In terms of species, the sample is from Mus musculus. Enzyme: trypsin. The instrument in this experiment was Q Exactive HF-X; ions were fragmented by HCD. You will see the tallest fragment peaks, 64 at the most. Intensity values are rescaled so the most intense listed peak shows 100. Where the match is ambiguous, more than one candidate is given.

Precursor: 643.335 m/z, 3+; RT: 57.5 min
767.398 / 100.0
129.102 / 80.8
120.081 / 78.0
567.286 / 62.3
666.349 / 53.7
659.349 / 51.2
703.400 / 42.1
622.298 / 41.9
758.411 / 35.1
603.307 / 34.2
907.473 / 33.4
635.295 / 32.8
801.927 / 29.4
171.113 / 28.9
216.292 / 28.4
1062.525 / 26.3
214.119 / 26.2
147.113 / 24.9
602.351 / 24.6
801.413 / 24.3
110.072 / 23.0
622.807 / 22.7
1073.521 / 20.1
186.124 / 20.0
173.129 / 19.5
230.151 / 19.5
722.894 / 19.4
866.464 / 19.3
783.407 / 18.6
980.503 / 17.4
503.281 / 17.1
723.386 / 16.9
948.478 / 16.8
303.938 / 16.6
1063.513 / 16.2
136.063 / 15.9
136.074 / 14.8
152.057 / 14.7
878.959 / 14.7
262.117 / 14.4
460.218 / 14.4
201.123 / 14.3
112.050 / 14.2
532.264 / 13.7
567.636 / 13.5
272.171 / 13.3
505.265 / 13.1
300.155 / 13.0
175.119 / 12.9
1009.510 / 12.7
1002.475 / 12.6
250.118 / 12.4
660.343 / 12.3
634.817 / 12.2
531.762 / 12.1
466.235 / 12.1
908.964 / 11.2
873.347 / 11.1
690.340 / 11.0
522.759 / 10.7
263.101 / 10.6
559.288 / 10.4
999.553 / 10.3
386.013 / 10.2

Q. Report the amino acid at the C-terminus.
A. K, that is, lysine.

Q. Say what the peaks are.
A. 767.398 [y7], 129.102 [y1-H2O], 120.081 [imm. F], 567.286 [y5], 666.349 [y6], 703.400 [y7-CH4SO], 603.307 [b7], 1062.525 [b11], 214.119 [internal NV], 147.113 [y1], 602.351 [y6-CH4SO], 801.413 [b9], 622.807 [b13-H2O(2+)], 186.124 [internal NV-CO], 230.151 [b2], 866.464 [y8], 783.407 [b9-H2O], 980.503 [y9], 503.281 [y5-CH4SO], 948.478 [b10], 262.117 [internal FN], 460.218 [internal PTFN], 201.123 [y2-NH3], 532.264 [b6], 300.155 [b3-NH3], 531.762 [b11(2+)], 466.235 [y4], 690.340 [y13-NH3(2+)], 522.759 [b11-H2O(2+)], 559.288 [internal PTFNV]

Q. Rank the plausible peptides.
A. TKSTGGAPTFNVTVTM[Oxidation]TAK
Estimated confidence: 0.99

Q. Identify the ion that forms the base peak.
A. m/z 767.398, ion y7, the last 7 residues (TVTMTAK), charge 1+.

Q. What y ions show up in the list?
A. y1, y4, y5, y6, y7, y8 and y9.

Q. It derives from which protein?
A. Profilin-1 (Pfn1, P62962), residues 90 to 108.

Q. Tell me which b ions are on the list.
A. b2, b6, b7, b9, b10 and b11.